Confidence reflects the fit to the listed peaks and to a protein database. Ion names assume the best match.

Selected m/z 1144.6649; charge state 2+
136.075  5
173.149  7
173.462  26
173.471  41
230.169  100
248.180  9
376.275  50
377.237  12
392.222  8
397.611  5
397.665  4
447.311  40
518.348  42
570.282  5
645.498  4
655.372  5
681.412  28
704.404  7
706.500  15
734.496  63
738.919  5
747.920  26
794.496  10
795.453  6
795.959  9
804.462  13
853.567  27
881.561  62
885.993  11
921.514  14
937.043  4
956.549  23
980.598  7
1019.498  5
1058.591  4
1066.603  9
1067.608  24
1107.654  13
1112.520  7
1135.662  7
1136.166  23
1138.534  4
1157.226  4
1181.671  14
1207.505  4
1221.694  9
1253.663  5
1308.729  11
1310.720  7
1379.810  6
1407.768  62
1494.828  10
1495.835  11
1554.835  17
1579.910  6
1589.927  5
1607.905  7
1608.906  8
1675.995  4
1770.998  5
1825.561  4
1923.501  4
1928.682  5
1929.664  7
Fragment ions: y1 +K(tmt) 376.275; y2 +A 447.311; y3 +A 518.348; y4 +Y 681.412; y5 +L 794.496; y7 +VS 980.598; y9 +NS 1181.671; y10 +E 1310.720; y11 +P 1407.768; y12 +F 1554.835; y13²⁺ +K(tmt) 956.549; b1 +(tmt)-F 377.237; b2 +K(tmt) 734.496; b3 +F 881.561; b5 +PE 1107.654; b6 +N 1221.694; b7 +S 1308.729; b8²⁺ +V 704.404; b9 +S 1494.828; b9²⁺ 747.920; b10 +L 1607.905; b10²⁺ 804.462; b11 +Y 1770.998; b11²⁺ 885.993; b12²⁺ +A 921.514; b9-H2O²⁺ 738.919; b10-H2O²⁺ 795.453; b10-NH3²⁺ 795.959; a2 706.500; a3 853.567; p-H2O²⁺ 1135.662; imm. Y 136.075; whole tag 230.169; b9+i 1495.835; b10+i 1608.906
What it could be: {"(tmt)-FK(tmt)FPENSVSLYAAK(tmt)": "very strong, 99%"}
Chemical formula: C100[13C]12H173N20[15N]3O27 | Calculated mass: 2287.3185 Da | Precursor mass error: -1.4 ppm | Explained intensity: 75% | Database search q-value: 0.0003 | Species: Chaetomium thermophilum

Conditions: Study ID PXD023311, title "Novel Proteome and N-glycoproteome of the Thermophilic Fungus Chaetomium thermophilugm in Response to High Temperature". This one is from Thermochaetoides thermophila. Conditions of this sample: strain: CGMCC 3.17990; material: mycelium; medium: CCM medium; time: 3 days growth; temperature: 30, 50 and 55 °C mixed in one TMT set; fraction: 7. Protease for the digest: trypsin. Peptides were fragmented with HCD and the spectra were recorded on Q Exactive Plus.